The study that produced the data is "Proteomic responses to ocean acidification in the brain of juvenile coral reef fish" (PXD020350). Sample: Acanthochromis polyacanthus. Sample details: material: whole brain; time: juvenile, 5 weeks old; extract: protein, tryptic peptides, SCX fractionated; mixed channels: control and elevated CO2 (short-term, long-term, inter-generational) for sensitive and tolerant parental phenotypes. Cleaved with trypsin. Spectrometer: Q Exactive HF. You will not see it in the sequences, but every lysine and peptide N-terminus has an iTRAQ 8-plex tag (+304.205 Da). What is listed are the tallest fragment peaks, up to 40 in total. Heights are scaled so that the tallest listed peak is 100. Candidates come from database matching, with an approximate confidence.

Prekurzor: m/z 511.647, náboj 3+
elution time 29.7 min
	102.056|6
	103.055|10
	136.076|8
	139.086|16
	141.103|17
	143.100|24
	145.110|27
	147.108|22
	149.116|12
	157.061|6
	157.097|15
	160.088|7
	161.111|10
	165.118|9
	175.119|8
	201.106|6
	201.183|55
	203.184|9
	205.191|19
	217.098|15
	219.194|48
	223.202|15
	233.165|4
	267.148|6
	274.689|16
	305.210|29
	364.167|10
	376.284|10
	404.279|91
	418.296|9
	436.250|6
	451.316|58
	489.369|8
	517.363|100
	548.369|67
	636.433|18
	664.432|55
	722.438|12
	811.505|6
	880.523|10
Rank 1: VLFFSSPK
Confidence: 99%
Alternatives: nothing close
Elemental formula: C60[13C]14H117N15[15N]2O17 | Theoretical neutral mass: 1531.9224 Da | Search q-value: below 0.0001 | Protein: 26S proteasome non-ATPase regulatory subunit 8 (A0A3Q1GK95) | Taxon: Acanthochromis polyacanthus | Observed mass: 1531.919 Da
Peak annotations: 451.316 = y1 +K, 548.369 = y2 +P, 274.689 = y2^2, 722.438 = y4 +SS, 404.279 = b1 +V, 517.363 = b2 +L, 664.432 = b3 +F, 811.505 = b4 +F, 880.523 = b5-H2O, 376.284 = a1, 489.369 = a2, 636.433 = a3, 305.210 = whole tag